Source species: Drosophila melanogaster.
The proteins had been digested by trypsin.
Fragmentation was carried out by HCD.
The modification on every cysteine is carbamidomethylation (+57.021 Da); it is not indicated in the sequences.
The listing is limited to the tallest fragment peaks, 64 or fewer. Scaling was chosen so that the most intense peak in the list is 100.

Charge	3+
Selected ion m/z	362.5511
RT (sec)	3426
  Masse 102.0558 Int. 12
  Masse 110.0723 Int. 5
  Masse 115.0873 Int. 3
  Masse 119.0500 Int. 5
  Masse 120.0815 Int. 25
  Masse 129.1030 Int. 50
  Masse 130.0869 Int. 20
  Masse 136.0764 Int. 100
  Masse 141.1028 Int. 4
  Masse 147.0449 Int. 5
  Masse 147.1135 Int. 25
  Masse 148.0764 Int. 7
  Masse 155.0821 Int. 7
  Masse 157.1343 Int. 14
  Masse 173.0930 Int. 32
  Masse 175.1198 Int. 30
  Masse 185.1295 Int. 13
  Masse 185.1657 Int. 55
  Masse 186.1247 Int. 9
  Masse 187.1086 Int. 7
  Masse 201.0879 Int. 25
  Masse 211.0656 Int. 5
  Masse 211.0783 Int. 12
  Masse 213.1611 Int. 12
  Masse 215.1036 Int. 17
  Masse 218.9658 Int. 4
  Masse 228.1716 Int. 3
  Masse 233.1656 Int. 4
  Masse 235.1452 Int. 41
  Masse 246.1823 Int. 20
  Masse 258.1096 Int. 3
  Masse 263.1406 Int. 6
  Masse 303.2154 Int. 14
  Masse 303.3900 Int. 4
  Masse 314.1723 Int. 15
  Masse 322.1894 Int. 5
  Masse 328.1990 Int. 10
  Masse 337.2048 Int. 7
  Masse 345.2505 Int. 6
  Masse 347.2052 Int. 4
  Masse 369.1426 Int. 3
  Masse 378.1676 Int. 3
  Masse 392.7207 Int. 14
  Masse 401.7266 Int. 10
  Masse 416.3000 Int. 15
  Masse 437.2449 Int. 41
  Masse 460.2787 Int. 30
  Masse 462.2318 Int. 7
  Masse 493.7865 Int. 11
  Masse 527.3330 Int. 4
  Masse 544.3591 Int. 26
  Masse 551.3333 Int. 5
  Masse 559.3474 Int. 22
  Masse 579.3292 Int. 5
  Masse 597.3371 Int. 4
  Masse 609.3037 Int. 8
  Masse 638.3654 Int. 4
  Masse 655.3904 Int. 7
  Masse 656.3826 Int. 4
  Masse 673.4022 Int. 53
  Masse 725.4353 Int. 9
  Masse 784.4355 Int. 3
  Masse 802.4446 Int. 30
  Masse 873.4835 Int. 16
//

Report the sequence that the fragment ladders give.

For the precursor at m/z 362.5511 in charge state 3+, the neutral mass is 1084.631 Da.

For the y series, read from the C-terminus and start from water plus a proton (19.018):
y1 175.1198: +156.1020 = R
y2 303.2154: +128.0956 = K
y3 416.3000: +113.0846 = L/I
y4 544.3591: +128.0591 = Q
y5 673.4022: +129.0431 = E
y6 802.4446: +129.0424 = E
y7 873.4835: +71.0389 = A
Remaining mass between the last y ion and MH+: 212.16 = a gap that may be L/I + V (this step gives no order)

Putting the steps together: <gap 212.16>AEEQLKR. This is not a full sequence. L is written for L/I.

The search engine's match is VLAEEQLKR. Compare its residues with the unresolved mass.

- VL: calculated 212.152, observed 212.16
The peptide's calculated mass is 1084.624 Da.

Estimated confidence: 99%
Marked peaks:
  102.0558 imm(E)
  175.1198 y1
  185.1657 a2
  213.1611 b2
  303.2154 y2
  314.1723 int(LAE)
  328.1990 y5-H2O 2+
  337.2048 y5 2+
  392.7207 y6-H2O 2+
  401.7266 y6 2+
  416.3000 y3
  437.2449 y7 2+
  493.7865 y8 2+
  527.3330 y4-NH3
  544.3591 y4
  655.3904 y5-H2O
  673.4022 y5
  784.4355 y6-H2O
  802.4446 y6
  873.4835 y7